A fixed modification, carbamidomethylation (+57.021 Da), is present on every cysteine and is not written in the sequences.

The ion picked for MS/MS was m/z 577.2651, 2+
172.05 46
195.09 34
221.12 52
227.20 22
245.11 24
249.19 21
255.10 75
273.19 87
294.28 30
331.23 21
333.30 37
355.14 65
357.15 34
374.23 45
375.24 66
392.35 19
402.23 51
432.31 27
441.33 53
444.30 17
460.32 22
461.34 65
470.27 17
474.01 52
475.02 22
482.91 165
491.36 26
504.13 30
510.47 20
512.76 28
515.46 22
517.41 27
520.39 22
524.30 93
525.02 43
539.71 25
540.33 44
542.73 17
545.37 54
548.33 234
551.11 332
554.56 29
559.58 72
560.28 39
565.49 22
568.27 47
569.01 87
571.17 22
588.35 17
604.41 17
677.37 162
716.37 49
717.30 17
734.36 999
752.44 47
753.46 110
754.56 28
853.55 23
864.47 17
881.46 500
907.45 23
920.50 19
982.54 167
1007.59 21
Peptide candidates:
* GNTFGESQSAR 99%
PTMs: none
Molecular formula: C46H72N16O19
Calculated monoisotopic mass: 1152.5160 Da
Precursor mass error: -0.3 ppm
Intensity explained: 62%
Cleavages seen: 7 of 10
Explained peaks:
172.05 46 b2+
195.09 34 ?
221.12 52 ?
227.20 22 ?
245.11 24 a3+
249.19 21 ?
255.10 75 b3-H2O+
273.19 87 b3+
294.28 30 ?
331.23 21 ?
333.30 37 y3+
355.14 65 ?
357.15 34 ?
374.23 45 ?
375.24 66 ?
392.35 19 ?
402.23 51 b4-H2O+
432.31 27 ?
441.33 53 y8++
444.30 17 y4-NH3+
460.32 22 b5-NH3+
461.34 65 y4+
470.27 17 ?
474.01 52 ?
475.02 22 ?
482.91 165 y9-H2O++
491.36 26 ?
504.13 30 ?
510.47 20 ?
512.76 28 ?
515.46 22 ?
517.41 27 ?
520.39 22 ?
524.30 93 ?
525.02 43 ?
539.71 25 ?
540.33 44 ?
542.73 17 ?
545.37 54 ?
548.33 234 y5+
551.11 332 ?
554.56 29 ?
559.58 72 ?
560.28 39 ?
565.49 22 ?
568.27 47 parent-H2O++
569.01 87 parent-NH3++
571.17 22 ?
588.35 17 b6-H2O+
604.41 17 ?
677.37 162 y6+
716.37 49 y7-H2O+
717.30 17 ?
734.36 999 y7+
752.44 47 ?
753.46 110 ?
754.56 28 ?
853.55 23 ?
864.47 17 y8-NH3+
881.46 500 y8+
907.45 23 ?
920.50 19 ?
982.54 167 y9+
1007.59 21 ?

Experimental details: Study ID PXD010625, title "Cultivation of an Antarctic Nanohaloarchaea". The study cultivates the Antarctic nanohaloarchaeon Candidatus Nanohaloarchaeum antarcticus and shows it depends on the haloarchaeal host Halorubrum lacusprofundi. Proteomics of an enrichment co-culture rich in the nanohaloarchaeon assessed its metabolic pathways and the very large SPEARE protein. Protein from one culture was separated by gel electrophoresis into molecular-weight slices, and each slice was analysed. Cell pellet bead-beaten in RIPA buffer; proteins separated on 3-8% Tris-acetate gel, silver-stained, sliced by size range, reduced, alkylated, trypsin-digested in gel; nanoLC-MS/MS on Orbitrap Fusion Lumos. Conditions of this sample: run type: fraction series; organism: Candidatus Nanohaloarchaeum antarcticus with Halorubrum lacusprofundi (enrichment co-culture); material: cells (whole cell protein extract); extract: SDS-PAGE gel slice, in-gel trypsin digest; fraction: gel slice 52-95 kDa. Peptides were produced with trypsin as the protease. Acquisition was done on Orbitrap Fusion Lumos. Fragments were measured at unit resolution, so match them within 0.5 m/z.